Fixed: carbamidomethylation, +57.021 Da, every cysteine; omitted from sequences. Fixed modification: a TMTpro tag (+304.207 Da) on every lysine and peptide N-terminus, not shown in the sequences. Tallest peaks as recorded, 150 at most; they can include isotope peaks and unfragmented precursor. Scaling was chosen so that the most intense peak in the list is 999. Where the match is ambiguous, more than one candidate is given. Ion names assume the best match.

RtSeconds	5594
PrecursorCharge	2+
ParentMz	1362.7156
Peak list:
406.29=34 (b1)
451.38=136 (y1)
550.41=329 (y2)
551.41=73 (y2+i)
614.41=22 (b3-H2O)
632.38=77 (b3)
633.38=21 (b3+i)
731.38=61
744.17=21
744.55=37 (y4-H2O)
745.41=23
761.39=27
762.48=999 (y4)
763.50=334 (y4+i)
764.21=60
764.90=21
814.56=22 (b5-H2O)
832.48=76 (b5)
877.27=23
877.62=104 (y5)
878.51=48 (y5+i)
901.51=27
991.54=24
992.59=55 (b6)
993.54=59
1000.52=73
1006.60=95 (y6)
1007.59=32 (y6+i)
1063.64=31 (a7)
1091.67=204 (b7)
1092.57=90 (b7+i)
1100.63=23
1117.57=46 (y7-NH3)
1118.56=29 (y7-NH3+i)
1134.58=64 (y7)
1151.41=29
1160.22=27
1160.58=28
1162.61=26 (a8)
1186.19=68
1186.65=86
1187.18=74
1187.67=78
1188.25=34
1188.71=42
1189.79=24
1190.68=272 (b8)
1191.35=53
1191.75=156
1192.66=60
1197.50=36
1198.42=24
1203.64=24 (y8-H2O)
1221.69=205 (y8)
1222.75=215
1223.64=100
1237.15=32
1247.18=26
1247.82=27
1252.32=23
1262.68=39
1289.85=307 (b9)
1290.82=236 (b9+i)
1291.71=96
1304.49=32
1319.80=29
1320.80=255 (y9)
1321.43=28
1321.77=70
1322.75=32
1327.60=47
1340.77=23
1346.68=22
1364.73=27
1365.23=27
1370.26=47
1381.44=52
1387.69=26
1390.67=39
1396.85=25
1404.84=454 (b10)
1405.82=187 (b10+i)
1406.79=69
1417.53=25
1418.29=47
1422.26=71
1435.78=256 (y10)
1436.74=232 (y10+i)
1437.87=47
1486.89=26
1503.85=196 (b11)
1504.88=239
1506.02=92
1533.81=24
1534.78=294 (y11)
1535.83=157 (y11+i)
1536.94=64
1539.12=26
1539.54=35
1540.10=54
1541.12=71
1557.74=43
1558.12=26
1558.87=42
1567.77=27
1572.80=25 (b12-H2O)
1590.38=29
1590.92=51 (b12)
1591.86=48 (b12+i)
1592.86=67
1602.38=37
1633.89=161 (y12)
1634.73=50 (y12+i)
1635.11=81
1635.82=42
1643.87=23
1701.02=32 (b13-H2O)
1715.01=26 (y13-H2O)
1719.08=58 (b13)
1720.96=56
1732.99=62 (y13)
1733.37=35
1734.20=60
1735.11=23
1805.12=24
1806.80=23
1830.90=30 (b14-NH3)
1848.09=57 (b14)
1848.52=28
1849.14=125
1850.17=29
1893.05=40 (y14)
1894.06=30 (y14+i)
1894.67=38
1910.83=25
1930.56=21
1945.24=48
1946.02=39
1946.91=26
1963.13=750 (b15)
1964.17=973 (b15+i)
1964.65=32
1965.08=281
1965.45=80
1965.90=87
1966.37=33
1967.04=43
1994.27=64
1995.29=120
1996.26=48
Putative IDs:
1. TPEVTCVVVDVSQEDPDVK (confidence 99%)
Precursor mass error: -0.7 ppm
Matched intensity: 63%
Bonds covered: 15 of 18
Measured neutral mass: 2723.417 Da

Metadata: The sample originates from Macaca mulatta. Conditions of this sample: run type: fraction series; material: seminal fluid; mixed conditions: pre-THC, moderate THC, heavy THC and post-discontinuation samples plus pooled reference. The protease here was trypsin. Mass spectrometer used: Orbitrap Fusion. Expect fragment mass errors of up to 0.5 m/z.